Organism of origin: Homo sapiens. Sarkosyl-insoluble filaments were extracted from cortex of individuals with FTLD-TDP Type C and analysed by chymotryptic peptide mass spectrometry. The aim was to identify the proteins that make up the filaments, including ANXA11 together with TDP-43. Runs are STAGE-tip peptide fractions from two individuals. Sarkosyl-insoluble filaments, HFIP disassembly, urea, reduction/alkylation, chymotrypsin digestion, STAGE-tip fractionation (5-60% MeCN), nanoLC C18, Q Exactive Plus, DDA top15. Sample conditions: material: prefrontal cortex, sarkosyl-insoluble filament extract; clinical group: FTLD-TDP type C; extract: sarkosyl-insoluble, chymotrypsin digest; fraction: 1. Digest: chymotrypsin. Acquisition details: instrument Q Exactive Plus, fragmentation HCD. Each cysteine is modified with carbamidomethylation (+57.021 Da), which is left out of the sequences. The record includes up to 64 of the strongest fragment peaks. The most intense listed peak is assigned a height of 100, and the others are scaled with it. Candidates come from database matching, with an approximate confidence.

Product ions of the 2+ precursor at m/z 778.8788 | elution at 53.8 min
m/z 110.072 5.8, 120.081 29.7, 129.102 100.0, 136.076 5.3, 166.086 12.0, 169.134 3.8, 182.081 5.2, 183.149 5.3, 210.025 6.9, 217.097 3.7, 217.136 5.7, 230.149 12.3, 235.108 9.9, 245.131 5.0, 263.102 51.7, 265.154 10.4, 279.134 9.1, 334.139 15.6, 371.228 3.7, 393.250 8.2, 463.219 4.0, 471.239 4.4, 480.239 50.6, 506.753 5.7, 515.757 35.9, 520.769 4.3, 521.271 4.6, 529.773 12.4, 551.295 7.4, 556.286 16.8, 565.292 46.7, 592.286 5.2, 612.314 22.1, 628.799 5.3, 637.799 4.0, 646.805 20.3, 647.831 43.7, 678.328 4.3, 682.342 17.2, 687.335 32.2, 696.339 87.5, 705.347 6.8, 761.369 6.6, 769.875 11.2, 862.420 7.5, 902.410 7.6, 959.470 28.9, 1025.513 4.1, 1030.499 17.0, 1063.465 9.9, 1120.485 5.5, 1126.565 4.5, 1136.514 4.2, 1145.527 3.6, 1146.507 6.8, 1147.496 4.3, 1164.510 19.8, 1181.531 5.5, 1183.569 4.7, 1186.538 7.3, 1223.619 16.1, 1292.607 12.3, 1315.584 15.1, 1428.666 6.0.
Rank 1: FDAPTCRGGTTKVF [very high, 99%]
Formula: C68H105N19O21S | Precursor error: -1.5 ppm | Explained intensity: 47% | Bonds covered: 9 of 13 | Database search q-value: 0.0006
Peaks accounted for: {"b13++": 696.34, "b2+": 263.10, "y12++": 647.83, "b13-H2O++": 687.34, "imm. F": 120.08, "y11++": 612.31, "b12++": 646.81, "b11+": 1164.51, "y11+": 1223.62, "b3+": 334.14, "internal TK": 230.15, "b12+": 1292.61, "y1+": 166.09, "precursor-H2O++": 769.88, "y2+": 265.15, "a2+": 235.11, "b10+": 1063.47, "y3+": 393.25, "b11-H2O+": 1146.51, "y13++": 705.35, "y10+": 1126.57, "a11+": 1136.51, "y9+": 1025.51, "b12-H2O++": 637.80}